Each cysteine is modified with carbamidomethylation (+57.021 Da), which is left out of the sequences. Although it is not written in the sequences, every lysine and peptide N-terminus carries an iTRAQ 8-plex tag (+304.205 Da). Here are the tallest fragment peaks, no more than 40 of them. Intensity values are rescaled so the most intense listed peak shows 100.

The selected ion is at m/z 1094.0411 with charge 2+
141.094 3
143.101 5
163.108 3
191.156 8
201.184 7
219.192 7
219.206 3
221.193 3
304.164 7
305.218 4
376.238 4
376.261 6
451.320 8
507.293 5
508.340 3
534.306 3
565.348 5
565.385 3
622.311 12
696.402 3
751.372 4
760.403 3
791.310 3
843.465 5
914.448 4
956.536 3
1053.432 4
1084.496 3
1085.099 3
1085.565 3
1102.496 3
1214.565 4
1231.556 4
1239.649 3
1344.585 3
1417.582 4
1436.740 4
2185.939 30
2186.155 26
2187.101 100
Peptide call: AMDEYTSEIFMGGK
How sure: 99%
Mods: only the fixed ones
Elemental formula: C82[13C]14H151N21[15N]2O30S2
Calculated monoisotopic mass: 2186.0849 Da
Intensity explained: 59%
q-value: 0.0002
Measured neutral mass: 2186.068 Da
Order taken from the database: T6-S7
Annotation: [(451.320, "y1"), (508.340, "y2"), (565.348, "y3"), (696.402, "y4"), (843.465, "y5"), (956.536, "y6"), (1085.565, "y7"), (1436.740, "y10"), (376.261, "b1"), (507.293, "b2"), (622.311, "b3"), (751.372, "b4"), (914.448, "b5"), (1102.496, "b7"), (1231.556, "b8"), (1344.585, "b9"), (534.306, "y7-H2O 2+"), (1084.496, "b7-H2O"), (2187.101, "p"), (305.218, "cleaved tag")]

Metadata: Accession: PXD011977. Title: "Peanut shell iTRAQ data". The sample is from Arachis hypogaea. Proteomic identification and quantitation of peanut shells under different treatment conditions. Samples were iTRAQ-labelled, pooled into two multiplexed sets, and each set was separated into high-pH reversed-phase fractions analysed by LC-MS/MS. The sample: run type: fraction series; material: shell; extract: high-pH reversed-phase peptide fraction; itraq channels: mixed treatment conditions. The digesting enzyme was trypsin. Source instrument: TripleTOF 5600.